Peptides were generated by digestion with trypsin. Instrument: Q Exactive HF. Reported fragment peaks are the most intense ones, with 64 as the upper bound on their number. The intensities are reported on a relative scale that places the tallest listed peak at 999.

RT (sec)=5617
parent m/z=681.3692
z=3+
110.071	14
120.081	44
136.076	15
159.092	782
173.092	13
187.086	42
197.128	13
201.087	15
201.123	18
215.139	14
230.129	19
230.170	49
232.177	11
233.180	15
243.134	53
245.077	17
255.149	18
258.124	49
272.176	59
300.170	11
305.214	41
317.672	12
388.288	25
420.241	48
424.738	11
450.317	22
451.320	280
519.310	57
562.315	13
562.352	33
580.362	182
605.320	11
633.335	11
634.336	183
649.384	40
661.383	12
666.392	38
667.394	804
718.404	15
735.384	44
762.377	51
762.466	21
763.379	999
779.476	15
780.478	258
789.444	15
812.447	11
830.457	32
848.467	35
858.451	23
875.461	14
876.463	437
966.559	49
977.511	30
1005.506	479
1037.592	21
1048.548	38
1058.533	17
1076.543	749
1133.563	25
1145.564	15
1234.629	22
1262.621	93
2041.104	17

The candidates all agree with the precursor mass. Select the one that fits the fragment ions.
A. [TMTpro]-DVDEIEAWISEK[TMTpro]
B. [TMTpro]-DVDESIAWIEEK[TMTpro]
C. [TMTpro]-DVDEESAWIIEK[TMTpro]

A

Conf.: 99%
Explained peaks: b4+ 763.379, y3+ 667.394, immonium W 159.092, b7+ 1076.543, b6+ 1005.506, b5+ 876.463, y1+ 451.320, y4+ 780.478, b3+ 634.336, y2+ 580.362, b8+ 1262.621, int(WI-CO) 272.176, b2+ 519.310, int(EI) 243.134, int(AW) 258.124, y5+ 966.559, b1+ 420.241, a4+ 735.384, whole tag 305.214, y3-H2O+ 649.384, a7+ 1048.548, a5+ 848.467, y2-H2O+ 562.352, a6+ 977.511, b5-H2O+ 858.451, a8+ 1234.629, y4-H2O+ 762.466, y6+ 1037.592, int(AW-CO) 230.129, int(IS) 201.123, int(DE) 245.077, b7-H2O+ 1058.533, int(EA) 201.087, int(EI-CO) 215.139, int(EA-CO) 173.092, int(WI) 300.170